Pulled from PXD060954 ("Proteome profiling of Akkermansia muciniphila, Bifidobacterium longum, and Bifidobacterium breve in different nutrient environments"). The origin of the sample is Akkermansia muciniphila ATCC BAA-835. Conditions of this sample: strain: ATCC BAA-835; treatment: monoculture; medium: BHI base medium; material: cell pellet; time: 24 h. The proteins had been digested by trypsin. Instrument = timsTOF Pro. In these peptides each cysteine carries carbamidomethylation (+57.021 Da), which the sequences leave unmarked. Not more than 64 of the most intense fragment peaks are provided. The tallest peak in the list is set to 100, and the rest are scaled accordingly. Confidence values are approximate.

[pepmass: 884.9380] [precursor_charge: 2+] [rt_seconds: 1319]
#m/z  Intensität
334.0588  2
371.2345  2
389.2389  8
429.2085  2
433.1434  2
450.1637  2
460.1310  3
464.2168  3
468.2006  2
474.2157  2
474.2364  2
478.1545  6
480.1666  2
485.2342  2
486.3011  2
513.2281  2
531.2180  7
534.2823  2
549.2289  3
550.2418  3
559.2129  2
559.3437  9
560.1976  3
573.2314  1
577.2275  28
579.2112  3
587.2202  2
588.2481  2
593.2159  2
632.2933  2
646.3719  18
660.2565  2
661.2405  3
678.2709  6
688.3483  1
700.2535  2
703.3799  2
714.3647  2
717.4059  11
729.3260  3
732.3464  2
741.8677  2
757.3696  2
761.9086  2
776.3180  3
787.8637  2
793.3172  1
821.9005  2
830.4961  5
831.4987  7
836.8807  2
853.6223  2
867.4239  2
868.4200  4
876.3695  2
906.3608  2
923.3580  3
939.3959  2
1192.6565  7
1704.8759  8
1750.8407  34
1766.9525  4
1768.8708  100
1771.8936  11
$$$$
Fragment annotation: y3 +EIK at 389.2389; y5 +GI at 559.3437; y6 +S at 646.3719; y7 +A at 717.4059; y8 +L at 830.4961; y11 +TNF at 1192.6565; y13 2+ +NV at 703.3799; b4 at 478.1545; b5 +V at 577.2275; b6 +T at 678.2709; b8 +NF at 939.3959; y3-H2O at 371.2345; b5-CH4SO at 513.2281; b5-H2O at 559.2129; b5-NH3 at 560.1976; b6-H2O at 660.2565; b6-NH3 at 661.2405; a4 at 450.1637; a5 at 549.2289; precursor at 1768.8708; int NVTN at 429.2085
Top hit: M[Oxidation]TDNVTNFLASGIEIK - 99%
PTMs: oxidation on M1
Chemical formula: C76H125N19O27S
Mass error: -5.6 ppm
Intensity explained: 60%
Backbone bonds with an ion: 9 of 15
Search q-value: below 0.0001